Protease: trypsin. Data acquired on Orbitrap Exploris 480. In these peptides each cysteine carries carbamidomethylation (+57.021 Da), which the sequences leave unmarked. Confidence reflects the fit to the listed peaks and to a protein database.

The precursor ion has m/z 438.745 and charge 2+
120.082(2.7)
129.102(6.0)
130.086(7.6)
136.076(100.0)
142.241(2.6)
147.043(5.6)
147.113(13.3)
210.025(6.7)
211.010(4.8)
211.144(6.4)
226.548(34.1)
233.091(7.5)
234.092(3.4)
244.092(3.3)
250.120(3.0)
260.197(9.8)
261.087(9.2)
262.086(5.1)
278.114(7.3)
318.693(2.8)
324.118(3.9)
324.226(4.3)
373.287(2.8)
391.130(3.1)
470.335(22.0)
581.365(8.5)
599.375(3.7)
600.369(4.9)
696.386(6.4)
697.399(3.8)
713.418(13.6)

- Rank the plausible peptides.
  YNEPLLK (0.99)

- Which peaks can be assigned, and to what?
  y1-H2O (129.10), y1-NH3 (130.09), imm. Y (136.08), y1 (147.11), internal PL (211.14), internal NE (244.09), a2 (250.12), y2 (260.20), b2-NH3 (261.09), b2 (278.11), internal PLL (324.23), y3 (373.29), y4 (470.34), y5-H2O (581.37), y5 (599.38), y6-NH3 (696.39), y6 (713.42)

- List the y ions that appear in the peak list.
  y1, y2, y3, y4, y5 and y6.

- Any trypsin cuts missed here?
  Zero.